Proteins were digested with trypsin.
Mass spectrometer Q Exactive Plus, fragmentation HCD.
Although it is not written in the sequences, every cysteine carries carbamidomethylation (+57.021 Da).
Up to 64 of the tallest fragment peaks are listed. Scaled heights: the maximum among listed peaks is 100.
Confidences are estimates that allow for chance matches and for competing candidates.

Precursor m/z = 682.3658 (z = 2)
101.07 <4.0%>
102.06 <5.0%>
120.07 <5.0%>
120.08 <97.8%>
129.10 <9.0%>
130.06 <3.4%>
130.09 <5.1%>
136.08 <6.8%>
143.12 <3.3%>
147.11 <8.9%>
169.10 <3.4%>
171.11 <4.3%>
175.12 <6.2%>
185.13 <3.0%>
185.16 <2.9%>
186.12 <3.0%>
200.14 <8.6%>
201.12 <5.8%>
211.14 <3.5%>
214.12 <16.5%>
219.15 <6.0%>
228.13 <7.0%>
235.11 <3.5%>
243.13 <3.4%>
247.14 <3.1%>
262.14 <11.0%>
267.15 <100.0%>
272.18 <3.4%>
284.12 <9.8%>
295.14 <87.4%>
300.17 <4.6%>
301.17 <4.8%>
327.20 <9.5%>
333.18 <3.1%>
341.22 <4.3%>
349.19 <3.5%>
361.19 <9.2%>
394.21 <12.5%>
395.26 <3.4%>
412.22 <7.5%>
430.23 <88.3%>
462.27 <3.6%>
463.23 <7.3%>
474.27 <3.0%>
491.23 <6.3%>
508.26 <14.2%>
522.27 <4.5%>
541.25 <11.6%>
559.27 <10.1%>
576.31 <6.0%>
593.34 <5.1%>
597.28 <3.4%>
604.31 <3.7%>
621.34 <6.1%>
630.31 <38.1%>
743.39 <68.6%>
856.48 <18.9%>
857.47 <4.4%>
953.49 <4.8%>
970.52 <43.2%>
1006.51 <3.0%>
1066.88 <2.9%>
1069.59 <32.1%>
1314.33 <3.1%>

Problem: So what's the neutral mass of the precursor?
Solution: 1362.717 Da, from (m/z − 1.00728) × 2.

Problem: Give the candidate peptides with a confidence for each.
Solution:
* FFVNILAEPADK, probability 99%

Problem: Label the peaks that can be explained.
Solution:
y1 147.11
y2 262.14
y3 333.18
y4 430.23
y5 559.27
y6 630.31
y7 743.39
y8 856.48
y9 970.52
y10 1069.59
b2 295.14
b3 394.21
b4 508.26
b5 621.34
y1-H2O 129.10
y1-NH3 130.09
y4-H2O 412.22
y9-NH3 953.49
b4-NH3 491.23
b5-NH3 604.31
a2 267.15
a5 593.34
int(PA) 169.10
int(LA) 185.13
int(VN-CO) 186.12
int(NI-CO) 200.14
int(VN) 214.12
int(FV-CO) 219.15
int(NI) 228.13
int(FV) 247.14
int(PAD) 284.12
int(VNI) 327.20
int(NIL) 341.22
int(FVN) 361.19
int(FVNI) 474.27
Imm-E 102.06
Imm-F 120.08